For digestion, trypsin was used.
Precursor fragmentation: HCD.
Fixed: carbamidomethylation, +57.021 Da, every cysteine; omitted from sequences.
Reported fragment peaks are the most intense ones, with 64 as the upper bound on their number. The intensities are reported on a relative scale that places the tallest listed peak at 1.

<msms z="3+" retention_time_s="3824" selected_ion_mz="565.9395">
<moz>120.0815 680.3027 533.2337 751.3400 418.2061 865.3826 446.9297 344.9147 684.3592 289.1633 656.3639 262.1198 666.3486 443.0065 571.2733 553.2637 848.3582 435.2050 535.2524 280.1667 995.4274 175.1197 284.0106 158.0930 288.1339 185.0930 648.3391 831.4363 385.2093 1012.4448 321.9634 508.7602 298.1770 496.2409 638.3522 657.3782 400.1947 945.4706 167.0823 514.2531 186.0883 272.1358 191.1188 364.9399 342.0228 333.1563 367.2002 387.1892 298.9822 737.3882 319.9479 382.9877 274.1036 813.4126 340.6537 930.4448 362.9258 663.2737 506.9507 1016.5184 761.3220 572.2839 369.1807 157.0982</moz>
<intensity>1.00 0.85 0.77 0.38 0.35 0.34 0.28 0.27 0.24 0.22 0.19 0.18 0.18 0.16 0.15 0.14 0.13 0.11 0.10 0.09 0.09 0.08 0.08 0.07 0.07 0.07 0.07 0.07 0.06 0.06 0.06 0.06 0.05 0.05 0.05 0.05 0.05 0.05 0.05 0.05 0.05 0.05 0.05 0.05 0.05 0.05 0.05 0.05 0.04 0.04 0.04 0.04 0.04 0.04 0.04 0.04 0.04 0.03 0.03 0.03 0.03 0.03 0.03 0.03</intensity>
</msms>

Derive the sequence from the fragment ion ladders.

Precursor record: m/z 565.9395 | charge 3+ | neutral mass 1694.797 Da.

For the y series, read from the C-terminus and start from water plus a proton (19.018):
y1 175.1197: +156.1019 = R
y2 289.1633: +114.0436 = N
y3 418.2061: +129.0428 = E
y4 533.2337: +115.0276 = D
y5 680.3027: +147.0690 = F
y6 751.3400: +71.0373 = A
y7 865.3826: +114.0426 = N
y8 1012.4448: +147.0622 = F
Between the last y ion and the whole peptide (MH+): 683.36 = a stretch that the mass alone does not identify

b ions read from the N-terminal end; the starting point is a proton (1.007):
b2 185.0930: +184.0857 = a gap, perhaps P + S
b3 298.1770: +113.0840 = L/I
b4 385.2093: +87.0323 = S
b5 514.2531: +129.0438 = E
b6 571.2733: +57.0202 = G
b7 684.3592: +113.0859 = L/I
b9 945.4706: +261.1114 = a gap, perhaps F + N
b10 1016.5184: +71.0478 = A

Putting the steps together: [184.0857]LSEGLFNAFDENR. This is not a full sequence. Each L may be isoleucine.

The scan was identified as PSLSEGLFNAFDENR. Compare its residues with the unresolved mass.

- PS: calculated 184.085, observed 184.0857
Peptide mass: 1694.790 Da (calculated).

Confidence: 0.99
What each peak is: {"y_1": 175.1197, "y_2": 289.1633, "y_3": 418.2061, "y_4": 533.2337, "y_5": 680.3027, "y_5++": 340.6537, "y_6": 751.3400, "y_7": 865.3826, "y_8": 1012.4448, "b_2": 185.0930, "b_3": 298.1770, "b_4": 385.2093, "b_5": 514.2531, "b_6": 571.2733, "b_7": 684.3592, "b_9": 945.4706, "b_10": 1016.5184, "y_1-NH3": 158.0930, "y_2-NH3": 272.1358, "y_3-H2O": 400.1947, "y_5-NH3": 663.2737, "y_7-NH3": 848.3582, "y_8-NH3": 995.4274, "b_2-H2O": 167.0823, "b_3-H2O": 280.1667, "b_4-H2O": 367.2002, "b_5-H2O": 496.2409, "b_6-H2O": 553.2637, "b_7-H2O": 666.3486, "b_8-H2O": 813.4126, "a_2": 157.0982, "a_7": 656.3639, "internal NA": 186.0883, "internal FN": 262.1198, "internal SEG": 274.1036, "internal FNA": 333.1563, "internal LSEG": 387.1892, "immonium F": 120.0815}